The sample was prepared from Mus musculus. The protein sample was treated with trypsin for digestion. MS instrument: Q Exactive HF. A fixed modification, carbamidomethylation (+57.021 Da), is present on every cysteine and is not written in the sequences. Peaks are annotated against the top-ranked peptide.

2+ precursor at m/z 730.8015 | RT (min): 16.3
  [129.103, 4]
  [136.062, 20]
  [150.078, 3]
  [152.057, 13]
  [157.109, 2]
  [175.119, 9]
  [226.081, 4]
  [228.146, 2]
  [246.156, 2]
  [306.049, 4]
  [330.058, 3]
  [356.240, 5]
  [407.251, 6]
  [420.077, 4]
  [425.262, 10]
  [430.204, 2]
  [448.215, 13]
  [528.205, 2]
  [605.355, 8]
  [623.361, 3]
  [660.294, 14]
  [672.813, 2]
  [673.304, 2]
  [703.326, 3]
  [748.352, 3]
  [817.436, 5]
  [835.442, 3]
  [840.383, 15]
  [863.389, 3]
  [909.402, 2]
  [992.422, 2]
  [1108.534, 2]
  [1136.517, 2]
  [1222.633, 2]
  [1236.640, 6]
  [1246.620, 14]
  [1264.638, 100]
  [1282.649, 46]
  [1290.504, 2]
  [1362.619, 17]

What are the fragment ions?
y1 +R: 175.119
y4 +GSE: 448.215
y6 +PD: 660.294
b2 +RA: 228.146
b3 +K: 356.240
y1-18: 157.109
y4-18: 430.204
y8-98: 840.383
b4-98: 425.262
b6-98: 703.326

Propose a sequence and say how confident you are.
RAKS(+79.97)PT(+79.97)PDGSER
How sure: 0.95